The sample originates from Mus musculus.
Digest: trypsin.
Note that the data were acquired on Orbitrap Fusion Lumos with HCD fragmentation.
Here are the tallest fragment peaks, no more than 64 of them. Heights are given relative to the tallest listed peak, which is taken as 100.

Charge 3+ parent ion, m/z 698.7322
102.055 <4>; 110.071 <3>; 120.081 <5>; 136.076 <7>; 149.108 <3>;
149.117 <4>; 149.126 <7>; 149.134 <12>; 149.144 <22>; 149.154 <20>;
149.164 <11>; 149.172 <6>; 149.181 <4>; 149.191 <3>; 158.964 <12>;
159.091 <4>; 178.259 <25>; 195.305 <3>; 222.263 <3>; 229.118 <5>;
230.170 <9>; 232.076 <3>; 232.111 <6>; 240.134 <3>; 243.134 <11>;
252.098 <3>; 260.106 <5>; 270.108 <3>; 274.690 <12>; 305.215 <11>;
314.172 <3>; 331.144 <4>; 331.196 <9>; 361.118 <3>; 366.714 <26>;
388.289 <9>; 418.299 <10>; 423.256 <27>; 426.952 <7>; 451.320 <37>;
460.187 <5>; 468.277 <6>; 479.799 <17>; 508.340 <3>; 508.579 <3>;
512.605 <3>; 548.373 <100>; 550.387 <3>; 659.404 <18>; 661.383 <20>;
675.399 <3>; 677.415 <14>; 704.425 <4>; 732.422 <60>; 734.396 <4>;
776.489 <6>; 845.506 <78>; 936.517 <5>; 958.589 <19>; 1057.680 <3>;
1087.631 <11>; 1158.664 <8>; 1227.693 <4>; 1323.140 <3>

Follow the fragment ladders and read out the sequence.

The 3+ precursor ion, m/z 698.7322, has neutral mass 2093.175 Da.

y series read C-terminus first; origin at water plus a proton (19.018):
y1 451.320: +432.302 = K(+304.21)
y2 548.373: +97.053 = P
y3 677.415: +129.042 = E
y4 776.489: +99.074 = V
y5 936.517: +160.028 = C(+57.02)
Going from the last y ion to the whole peptide (MH+): 1157.67 = unidentified residues

b ions in order from the N-terminus, measured from a proton (1.007):
b1 418.299: +417.292 = L/I with the terminal +304.21
b3 661.383: +243.084 = a gap, perhaps D + Q, or E + N, or G + W
b4 732.422: +71.039 = A
b5 845.506: +113.084 = L/I
b6 958.589: +113.083 = L/I
b7 1087.631: +129.042 = E
b8 1158.664: +71.033 = A

These singly charged ions give only part of the sequence: [TMTpro]-L[243.084]ALLEAC[Carbamidomethyl]VEPK[TMTpro]. Any L could be I.

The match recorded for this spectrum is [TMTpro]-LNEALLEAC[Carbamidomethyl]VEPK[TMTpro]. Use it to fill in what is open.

The gap of 243.084 is NE, calculated 243.086.
Whole peptide: calculated 2093.169 Da, measured 2093.175.

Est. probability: 99%
Peak annotations: 102.055 [imm E], 229.118 [internal VE], 232.076 [internal AC[Carbamidomethyl]], 232.111 [internal C[Carbamidomethyl]V-CO], 243.134 [internal LE], 260.106 [internal C[Carbamidomethyl]V], 274.690 [y2^2], 305.215 [intact tag], 314.172 [internal EAL], 331.144 [internal AC[Carbamidomethyl]V], 361.118 [internal EAC[Carbamidomethyl]], 418.299 [b1], 451.320 [y1], 460.187 [internal EAC[Carbamidomethyl]V], 548.373 [y2], 659.404 [y3-H2O], 661.383 [b3], 677.415 [y3], 704.425 [a4], 732.422 [b4], 776.489 [y4], 845.506 [b5], 936.517 [y5], 958.589 [b6], 1087.631 [b7], 1158.664 [b8]